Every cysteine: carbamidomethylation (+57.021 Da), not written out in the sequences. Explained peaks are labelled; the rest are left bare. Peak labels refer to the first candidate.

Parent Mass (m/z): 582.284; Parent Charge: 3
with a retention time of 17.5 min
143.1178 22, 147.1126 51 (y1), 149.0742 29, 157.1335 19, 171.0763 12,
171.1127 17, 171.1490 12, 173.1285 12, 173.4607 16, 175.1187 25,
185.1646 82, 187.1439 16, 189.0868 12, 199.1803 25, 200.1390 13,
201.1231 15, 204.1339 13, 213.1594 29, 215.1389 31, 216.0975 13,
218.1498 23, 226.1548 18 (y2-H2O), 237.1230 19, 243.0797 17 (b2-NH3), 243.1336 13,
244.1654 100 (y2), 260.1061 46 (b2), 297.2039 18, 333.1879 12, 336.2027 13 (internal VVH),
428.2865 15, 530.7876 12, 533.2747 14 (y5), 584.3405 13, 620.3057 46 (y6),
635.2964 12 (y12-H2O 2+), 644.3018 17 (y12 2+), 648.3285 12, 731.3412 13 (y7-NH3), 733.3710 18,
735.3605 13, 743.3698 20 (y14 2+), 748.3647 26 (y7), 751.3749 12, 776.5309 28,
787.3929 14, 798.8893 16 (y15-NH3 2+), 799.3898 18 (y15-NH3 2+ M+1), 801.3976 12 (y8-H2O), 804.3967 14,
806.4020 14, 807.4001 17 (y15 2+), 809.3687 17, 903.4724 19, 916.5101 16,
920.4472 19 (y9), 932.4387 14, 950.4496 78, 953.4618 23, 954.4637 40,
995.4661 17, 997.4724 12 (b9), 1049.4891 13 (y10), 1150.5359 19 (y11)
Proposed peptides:
  MQVVHTETAQSTGMPK: 0.99
Modifications: none
Bonds covered: 11 of 15
Neutral mass: 1743.830 Da
Order not fixed by the main ion series: T8-A9, T12-M14

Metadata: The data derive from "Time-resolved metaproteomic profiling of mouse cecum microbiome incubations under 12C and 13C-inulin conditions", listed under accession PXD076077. Digestion of the proteins employed trypsin. Mass spectrometer: Orbitrap Fusion. Fragmentation method: HCD.